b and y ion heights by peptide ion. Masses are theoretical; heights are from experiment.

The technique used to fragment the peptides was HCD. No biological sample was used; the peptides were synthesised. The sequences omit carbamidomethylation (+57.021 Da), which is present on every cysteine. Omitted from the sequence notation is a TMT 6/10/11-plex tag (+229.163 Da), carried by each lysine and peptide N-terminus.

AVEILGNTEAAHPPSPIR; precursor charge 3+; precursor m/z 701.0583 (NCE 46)
175.119 14 y1
285.174 1 y5++
301.207 18 b1
333.700 2 y6++
385.256 8 y3
400.276 20 b2
472.288 7 y4
529.318 100 b3
569.341 25 y5
642.402 68 b4
666.393 58 y6
755.486 28 b5
803.452 6 y7
812.508 22 b6
874.489 4 y8
926.551 11 b7
945.526 6 y9
1027.599 3 b8
1074.569 2 y10
1156.641 4 b9
1175.617 1 y11
1227.678 2 b10
1346.681 1 y13

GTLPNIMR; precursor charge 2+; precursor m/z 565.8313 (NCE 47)
175.119 69 y1
287.192 13 b1
306.159 10 y2
388.239 59 b2
419.243 6 y3
501.323 100 b3
533.286 2 y4
598.376 3 b4
630.339 20 y5
712.419 51 b5
743.423 3 y6
825.503 3 b6
844.471 2 y7

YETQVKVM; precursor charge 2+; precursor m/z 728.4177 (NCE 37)
393.234 38 b1
522.276 60 b2
604.358 98 b6++
606.385 60 y3
623.324 33 b3
653.892 46 b7++
705.453 32 y4
751.382 100 b4
833.512 19 y5
850.451 77 b5
934.559 42 y6
1063.602 38 y7

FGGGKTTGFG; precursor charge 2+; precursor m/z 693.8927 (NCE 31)
223.108 5 y2
280.129 2 y3
377.239 65 b1
381.177 2 y4
434.260 18 b2
453.284 30 b5++
491.282 8 b3
503.808 40 b6++
548.303 4 b4
554.332 68 b7++
582.843 69 b8++
656.377 100 b9++
896.504 7 y7
905.561 3 b5
953.525 11 y8
1010.547 57 y9

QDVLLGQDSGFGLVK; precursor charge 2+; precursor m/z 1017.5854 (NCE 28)
358.229 33 b1
376.276 100 y1
473.256 88 b2
475.344 30 y2
572.324 56 b3
588.428 9 y3
645.450 26 y4
685.408 65 b4
792.518 6 y5
798.492 64 b5
849.540 11 y6
855.514 13 b6
936.572 53 y7
983.572 13 b7
1051.599 13 y8
1098.599 34 b8
1179.657 6 y9
1185.631 4 b9
1236.679 29 y10
1242.653 3 b10
1349.763 11 y11
1389.721 3 b11
1446.743 2 b12
1462.847 7 y12
1559.827 2 b13
1561.915 5 y13
1658.895 2 b14
1676.942 2 y14

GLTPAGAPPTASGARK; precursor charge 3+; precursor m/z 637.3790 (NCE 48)
287.192 79 b1
330.721 1 y4++
374.237 2 y5++
376.276 44 y1
400.276 75 b2
409.756 3 y6++
501.323 100 b3
508.806 19 y8++
532.377 2 y2
557.333 32 y9++
603.414 2 y3
656.880 2 y12++
669.413 22 b5
726.435 49 b6
747.467 4 y5
797.472 14 b7
818.505 6 y6
919.552 5 y7
1016.605 18 y8
1113.658 15 y9
1241.716 3 y11
1312.753 3 y12
1409.806 2 y13

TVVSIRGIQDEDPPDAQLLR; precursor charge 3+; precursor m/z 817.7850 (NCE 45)
175.119 38 y1
288.203 6 y2
331.218 23 b1
401.287 5 y3
406.735 2 y7++
430.286 25 b2
443.290 4 b6++
471.800 3 b7++
528.342 3 b8++
529.346 26 y4
577.296 1 y10++
592.372 4 b9++
600.383 70 y5
616.387 29 b4
649.885 23 b10++
714.406 7 b11++
715.410 11 y6
729.471 7 b5
771.920 53 b12++
812.462 12 y7
820.446 2 b13++
909.515 100 y8
1298.763 4 b10
1542.833 3 b12

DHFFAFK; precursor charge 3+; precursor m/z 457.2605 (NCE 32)
241.632 37 b2++
262.176 3 y2++
315.166 45 b3++
345.197 19 b1
376.276 35 y1
388.700 20 b4++
424.219 9 b5++
482.256 100 b2
523.344 48 y2
594.381 51 y3
629.324 17 b3
741.450 15 y4
776.393 1 b4
888.518 1 y5

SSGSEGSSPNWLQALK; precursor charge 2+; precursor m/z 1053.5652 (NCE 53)
317.202 100 b1
376.276 52 y1
404.234 54 b2
461.256 51 b3
489.360 16 y2
548.288 52 b4
560.397 10 y3
677.330 40 b5
688.456 2 y4
734.352 37 b6
821.384 26 b7
908.416 10 b8
1119.512 5 b10

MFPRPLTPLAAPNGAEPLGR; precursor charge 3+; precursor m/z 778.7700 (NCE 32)
175.119 19 y1
232.140 4 y2
361.211 15 b1
381.220 22 b4++
442.277 74 y4
455.741 43 y9++
486.289 3 b6++
491.259 6 y10++
508.279 16 b2
536.812 16 b7++
571.320 6 y5
585.339 4 b8++
631.846 8 y13++
641.881 30 b9++
677.399 58 b10++
682.370 3 y14++
699.378 22 y7
712.918 100 b11++
761.433 11 b4
813.421 21 y8
818.466 14 b13++
846.977 12 b14++
882.495 21 b15++
910.474 98 y9
914.015 15 y18++
947.016 67 b16++
971.570 3 b6
981.511 24 y10
987.550 21 y19++
995.543 4 b17++
1052.548 25 y11
1072.617 9 b7
1080.595 9 b19++
1165.632 6 y12
1262.685 22 y13
1282.754 5 b9
1353.791 8 b10
1363.733 3 y14
1424.828 23 b11
1573.870 8 y16